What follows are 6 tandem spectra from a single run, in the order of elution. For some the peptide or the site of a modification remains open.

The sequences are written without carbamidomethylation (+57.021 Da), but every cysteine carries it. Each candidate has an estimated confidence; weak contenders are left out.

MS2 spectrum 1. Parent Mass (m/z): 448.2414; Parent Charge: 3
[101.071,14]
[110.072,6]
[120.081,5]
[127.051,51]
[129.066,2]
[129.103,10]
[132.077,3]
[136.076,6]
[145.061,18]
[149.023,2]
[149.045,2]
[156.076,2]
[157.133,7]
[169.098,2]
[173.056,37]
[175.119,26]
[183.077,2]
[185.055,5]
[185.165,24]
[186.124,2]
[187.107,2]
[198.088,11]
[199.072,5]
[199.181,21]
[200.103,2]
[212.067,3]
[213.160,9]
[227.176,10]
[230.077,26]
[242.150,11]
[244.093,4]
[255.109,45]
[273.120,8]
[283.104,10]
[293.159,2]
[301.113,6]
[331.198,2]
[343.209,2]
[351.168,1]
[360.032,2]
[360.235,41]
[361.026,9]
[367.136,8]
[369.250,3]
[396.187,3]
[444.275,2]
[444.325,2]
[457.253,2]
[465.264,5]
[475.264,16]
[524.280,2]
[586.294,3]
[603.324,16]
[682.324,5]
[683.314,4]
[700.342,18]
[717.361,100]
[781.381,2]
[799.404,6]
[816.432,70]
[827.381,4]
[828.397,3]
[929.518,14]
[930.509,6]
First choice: GDGAILVNQDGKR 0.99
Mods: none; Explained intensity: 71%; Measured neutral mass: 1341.702 Da; Residues the ladder does not order: G1-D2, G11-K12
Labelled peaks:
101.071	Imm-Q
129.066	internal GA
145.061	a2
173.056	b2
175.119	y1
185.165	internal LV-CO
186.124	internal GK
199.181	internal IL-CO
212.067	b3-H2O
213.160	internal LV
227.176	internal IL
230.077	b3
242.150	internal GAI
244.093	internal QD
273.120	a4
283.104	b4-H2O
293.159	y5-H2O^2
301.113	b4
343.209	y3-NH3
360.235	y3
396.187	b5-H2O
457.253	y4-H2O
465.264	y8^2
475.264	y4
586.294	y5-NH3
603.324	y5
700.342	y6-NH3
717.361	y6
799.404	y7-NH3
816.432	y7
929.518	y8

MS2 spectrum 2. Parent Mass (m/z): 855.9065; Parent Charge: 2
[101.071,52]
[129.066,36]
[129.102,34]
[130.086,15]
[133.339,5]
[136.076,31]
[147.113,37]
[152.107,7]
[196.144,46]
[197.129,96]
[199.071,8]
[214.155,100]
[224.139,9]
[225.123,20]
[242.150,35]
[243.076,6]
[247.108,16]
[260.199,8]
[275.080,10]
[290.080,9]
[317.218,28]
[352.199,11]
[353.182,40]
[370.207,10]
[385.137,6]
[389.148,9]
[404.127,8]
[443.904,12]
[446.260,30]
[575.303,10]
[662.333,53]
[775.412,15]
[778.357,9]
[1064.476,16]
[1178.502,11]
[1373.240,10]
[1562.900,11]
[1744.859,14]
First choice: QIQYNCEISEEGLK 0.99
Mods: only the fixed ones; Explained intensity: 63%; From protein: UPF0597 protein FUT82_11560 (FUT82_11560, A0A0B7GYP6); Protein positions: 203-216; Measured neutral mass: 1709.798 Da; Residues the ladder does not order: Q1-I2, Y4-E7
Labelled peaks:
101.071	a1
129.102	y1-H2O
130.086	y1-NH3
136.076	Imm-Y
147.113	y1
214.155	a2
224.139	b2-H2O
225.123	b2-NH3
242.150	b2
260.199	y2
275.080	internal NC
290.080	internal CE
317.218	y3
352.199	b3-H2O
353.182	b3-NH3
370.207	b3
446.260	y4
575.303	y5
662.333	y6
775.412	y7

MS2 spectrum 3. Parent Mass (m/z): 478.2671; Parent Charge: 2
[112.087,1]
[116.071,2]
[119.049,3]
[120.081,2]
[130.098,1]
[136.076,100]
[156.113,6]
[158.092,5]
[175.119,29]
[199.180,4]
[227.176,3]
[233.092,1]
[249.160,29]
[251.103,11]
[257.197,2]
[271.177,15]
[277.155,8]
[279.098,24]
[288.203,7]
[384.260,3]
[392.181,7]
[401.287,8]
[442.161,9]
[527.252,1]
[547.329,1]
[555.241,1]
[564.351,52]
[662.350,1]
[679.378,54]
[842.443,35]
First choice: IYDYIIR 0.99
Mods: none; Explained intensity: 96%; From protein: Probable endolytic peptidoglycan transglycosylase RlpA (rlpA, A0A0B7H2L3); Protein positions: 371-377; Measured neutral mass: 954.520 Da; Residues the ladder does not order: none
Labelled peaks:
112.087	Imm-R-NH3
136.076	Imm-Y
158.092	y1-NH3
175.119	y1
199.180	internal II-CO
227.176	internal II
249.160	a2
251.103	internal YD-CO
271.177	y2-NH3
277.155	b2
279.098	internal YD
288.203	y2
384.260	y3-NH3
392.181	b3
401.287	y3
442.161	internal YDY
527.252	a4
547.329	y4-NH3
555.241	b4
564.351	y4
662.350	y5-NH3
679.378	y5
842.443	y6

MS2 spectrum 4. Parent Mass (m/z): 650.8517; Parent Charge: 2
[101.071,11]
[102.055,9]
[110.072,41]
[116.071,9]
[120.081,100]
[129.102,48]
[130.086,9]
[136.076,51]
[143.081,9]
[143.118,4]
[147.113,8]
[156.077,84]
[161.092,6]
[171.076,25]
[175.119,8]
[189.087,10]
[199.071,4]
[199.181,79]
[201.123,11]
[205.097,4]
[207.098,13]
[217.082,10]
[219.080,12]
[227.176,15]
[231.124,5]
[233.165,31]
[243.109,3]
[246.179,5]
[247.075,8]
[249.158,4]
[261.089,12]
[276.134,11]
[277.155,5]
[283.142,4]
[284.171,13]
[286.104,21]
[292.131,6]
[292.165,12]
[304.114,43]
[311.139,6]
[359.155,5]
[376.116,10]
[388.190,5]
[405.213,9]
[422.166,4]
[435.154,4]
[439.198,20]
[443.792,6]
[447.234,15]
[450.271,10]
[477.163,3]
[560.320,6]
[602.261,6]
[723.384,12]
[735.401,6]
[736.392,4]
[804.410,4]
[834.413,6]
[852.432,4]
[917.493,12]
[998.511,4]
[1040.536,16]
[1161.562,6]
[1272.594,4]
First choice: IFGTFGVEGFVK 0.90
Mods: none; Explained intensity: 25%; From protein: Ribosome maturation factor RimM (rimM, A0A0B7GVM9); Protein positions: 9-20; Measured neutral mass: 1299.689 Da; Residues the ladder does not order: I1-F2, G3-F5, G6-E8, G9-F10
Labelled peaks:
102.055	Imm-E
120.081	Imm-F
129.102	y1-H2O
130.086	y1-NH3
147.113	y1
233.165	a2
246.179	y2
450.271	y4
735.401	y7
1040.536	y10
Probably mixed in: ILSTDMEYFQYLYKH (3+), giving y1 156.077, b2 227.176, y2 284.171, y3 447.234, y4 560.320, y5 723.384, y7 998.511, y8 1161.562

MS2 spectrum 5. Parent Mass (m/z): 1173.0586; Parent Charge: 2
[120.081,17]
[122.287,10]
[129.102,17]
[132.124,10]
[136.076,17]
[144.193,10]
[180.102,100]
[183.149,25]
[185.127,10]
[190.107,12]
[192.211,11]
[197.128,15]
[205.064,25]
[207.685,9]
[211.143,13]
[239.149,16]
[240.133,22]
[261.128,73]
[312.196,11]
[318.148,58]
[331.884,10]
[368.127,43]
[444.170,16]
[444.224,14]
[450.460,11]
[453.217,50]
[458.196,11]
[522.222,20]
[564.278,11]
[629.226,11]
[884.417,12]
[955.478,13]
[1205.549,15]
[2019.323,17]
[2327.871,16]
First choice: LM(+15.99)GYFPITNSLEEALQKMED 0.60
Measured neutral mass: 2344.103 Da
Labelled peaks:
120.081	Imm-F
136.076	Imm-Y
197.128	b2-CH4SO
261.128	b2
318.148	b3
368.127	internal M(+15.99)GY
522.222	y4
564.278	b5-CH4SO
1205.549	y10

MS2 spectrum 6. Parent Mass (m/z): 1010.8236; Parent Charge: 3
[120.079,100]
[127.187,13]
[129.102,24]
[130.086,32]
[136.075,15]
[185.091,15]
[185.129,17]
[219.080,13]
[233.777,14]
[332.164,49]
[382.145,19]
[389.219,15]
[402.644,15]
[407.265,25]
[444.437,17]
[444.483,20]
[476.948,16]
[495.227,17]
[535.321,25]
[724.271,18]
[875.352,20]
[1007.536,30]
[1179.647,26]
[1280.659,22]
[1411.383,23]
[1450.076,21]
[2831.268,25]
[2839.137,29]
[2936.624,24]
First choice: IAM(+15.99)YYGCADTVTGLAFTTAEETIQFLK 0.90
Mods: oxidation on M3; Explained intensity: 64%; From protein: Beta-1,4-mannooligosaccharide phosphorylase (FUT82_11530, A0A0B7GW87); Protein positions: 297-323; Measured neutral mass: 3029.449 Da; Residues the ladder does not order: I1-A2, Y5-C7, A8-F16, T18-A19, E20-I23, F25-K27
Labelled peaks:
120.079	Imm-F
129.102	y1-H2O
130.086	y1-NH3
136.075	Imm-Y
185.129	b2
219.080	internal AM(+15.99)
332.164	b3
382.145	internal AM(+15.99)Y
389.219	internal IQF
407.265	y3
495.227	b4
535.321	y4
875.352	b7
1007.536	y8
1179.647	y10
1280.659	y11

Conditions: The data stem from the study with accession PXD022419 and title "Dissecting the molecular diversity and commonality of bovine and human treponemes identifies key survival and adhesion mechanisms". Sample details: material: cell pellet. Digestion was done with trypsin. Which instrument? Q Exactive.